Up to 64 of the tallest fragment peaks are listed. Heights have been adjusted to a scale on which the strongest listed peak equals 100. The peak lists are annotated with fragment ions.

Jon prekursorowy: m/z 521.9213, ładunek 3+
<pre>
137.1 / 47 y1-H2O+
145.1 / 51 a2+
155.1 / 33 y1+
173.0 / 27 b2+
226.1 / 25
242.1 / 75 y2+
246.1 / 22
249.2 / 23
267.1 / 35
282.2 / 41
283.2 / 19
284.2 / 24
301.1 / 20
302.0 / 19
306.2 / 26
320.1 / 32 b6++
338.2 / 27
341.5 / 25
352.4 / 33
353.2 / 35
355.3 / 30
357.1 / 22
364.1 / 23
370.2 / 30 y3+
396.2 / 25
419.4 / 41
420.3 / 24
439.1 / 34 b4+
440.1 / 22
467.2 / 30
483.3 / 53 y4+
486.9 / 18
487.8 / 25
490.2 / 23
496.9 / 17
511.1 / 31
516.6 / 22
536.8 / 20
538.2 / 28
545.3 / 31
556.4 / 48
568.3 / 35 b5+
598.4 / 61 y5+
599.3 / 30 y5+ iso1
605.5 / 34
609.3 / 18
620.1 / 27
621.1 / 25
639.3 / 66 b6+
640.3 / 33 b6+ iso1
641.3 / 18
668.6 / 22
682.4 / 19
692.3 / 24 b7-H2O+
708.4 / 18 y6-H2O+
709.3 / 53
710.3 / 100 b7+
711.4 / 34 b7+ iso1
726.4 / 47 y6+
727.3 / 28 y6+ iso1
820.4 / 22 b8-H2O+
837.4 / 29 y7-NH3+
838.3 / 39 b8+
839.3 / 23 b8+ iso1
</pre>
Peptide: TAEHEAAQQDLQSK[Label:13C(6)15N(2)] (very high, 99%)
Formula: C57[13C]6H102N18[15N]2O26 | Precursor error: +0.3 ppm | Share of listed intensity explained: 48% | Backbone bonds with an ion: 11 of 13 | Residues whose order the peaks leave open: T1-A2, E3-H4

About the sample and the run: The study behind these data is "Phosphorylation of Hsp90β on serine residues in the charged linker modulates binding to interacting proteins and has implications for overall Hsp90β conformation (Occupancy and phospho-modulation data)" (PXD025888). Organism of origin: Homo sapiens. Note that the instrument was Orbitrap Fusion. Fragment masses are of low resolution, good to about 0.5 m/z.